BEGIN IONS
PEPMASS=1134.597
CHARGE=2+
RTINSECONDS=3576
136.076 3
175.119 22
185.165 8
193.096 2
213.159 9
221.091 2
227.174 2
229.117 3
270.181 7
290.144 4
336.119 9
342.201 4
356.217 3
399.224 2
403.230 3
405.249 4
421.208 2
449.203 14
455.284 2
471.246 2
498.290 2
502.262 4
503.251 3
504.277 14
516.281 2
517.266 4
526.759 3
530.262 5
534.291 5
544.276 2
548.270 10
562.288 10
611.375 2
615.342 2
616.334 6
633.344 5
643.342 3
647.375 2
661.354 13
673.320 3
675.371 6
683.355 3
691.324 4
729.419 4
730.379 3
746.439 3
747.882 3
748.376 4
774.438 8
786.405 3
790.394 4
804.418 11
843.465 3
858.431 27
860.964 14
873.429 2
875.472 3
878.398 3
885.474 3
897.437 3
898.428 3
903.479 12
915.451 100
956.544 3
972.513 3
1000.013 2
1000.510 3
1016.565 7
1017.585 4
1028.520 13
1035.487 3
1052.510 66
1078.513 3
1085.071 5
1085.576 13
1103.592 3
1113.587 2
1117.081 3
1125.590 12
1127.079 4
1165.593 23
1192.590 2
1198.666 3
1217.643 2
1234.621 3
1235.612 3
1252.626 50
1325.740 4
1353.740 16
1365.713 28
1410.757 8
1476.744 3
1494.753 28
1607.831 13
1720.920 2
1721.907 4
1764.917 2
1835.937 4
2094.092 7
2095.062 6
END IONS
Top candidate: VLGYDLLELSLHGPQETLDR - very strong, 99%
Monoisotopic mass: 2267.1798 Da
Share of listed intensity explained: 80%
Cleavages seen: 16 of 19
Taxon: Homo sapiens
Labelled peaks:
Imm-Y 136.076
y1 175.119
a2 185.165
internal GY-28 193.096
b2 213.159
internal GY 221.091
internal LL 227.174
internal DL 229.117
b3 270.181
y2 290.144
internal GYD 336.119
internal DLL 342.201
internal LLE 356.217
y3 403.230
internal LGYD 449.203
internal DLLE 471.246
y4 504.277
b5-18 530.262
b5 548.270
b6-18 643.342
b6 661.354
y12^2+ 683.355
a7 746.439
y13^2+ 747.882
b7 774.438
y14^2+ 804.418
y7 858.431
y15^2+ 860.964
b8-18 885.474
y8-18 897.437
y8-17 898.428
b8 903.479
y8 915.451
y17^2+ 1000.013
y17^2+ 13C 1000.510
b9 1016.565
y18^2+ 1028.520
y9-17 1035.487
y9 1052.510
b10-18 1085.576
b10 1103.592
p-18^2+ 1125.590
y10 1165.593
b11-18 1198.666
y11-18 1234.621
y11 1252.626
a12 1325.740
b12 1353.740
y12 1365.713
b13 1410.757
y13-18 1476.744
y13 1494.753
y14 1607.831
y15 1720.920
b16 1764.917
y16 1835.937

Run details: Taxonomy: Homo sapiens. Protease used: trypsin. Which fragmentation method? HCD.